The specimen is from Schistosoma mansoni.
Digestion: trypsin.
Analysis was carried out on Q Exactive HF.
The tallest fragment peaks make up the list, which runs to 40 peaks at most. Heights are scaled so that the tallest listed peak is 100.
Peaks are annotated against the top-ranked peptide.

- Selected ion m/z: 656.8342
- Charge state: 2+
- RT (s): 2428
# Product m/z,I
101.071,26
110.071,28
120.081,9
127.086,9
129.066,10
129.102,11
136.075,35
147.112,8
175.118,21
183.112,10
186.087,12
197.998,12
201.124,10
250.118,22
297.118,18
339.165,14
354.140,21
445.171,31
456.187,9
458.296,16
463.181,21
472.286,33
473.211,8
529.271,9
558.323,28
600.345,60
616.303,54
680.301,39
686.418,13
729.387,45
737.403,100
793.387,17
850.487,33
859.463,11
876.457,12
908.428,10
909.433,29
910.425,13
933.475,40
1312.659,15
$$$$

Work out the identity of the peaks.
y1 +R at 175.118 | y4 +SPL at 472.286 | y5 +Q at 600.345 | y6 +H at 737.403 | y7 +I at 850.487 | b4 at 463.181 | b4-18 at 445.171 | parent at 1312.659 | imm. Q at 101.071 | imm. H at 110.071 | imm. Y at 136.075

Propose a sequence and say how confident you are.
* [Gln->pyro-Glu]-QSYTIHQSPLR	high, 99%

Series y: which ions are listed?
y1, y4, y5, y6 and y7.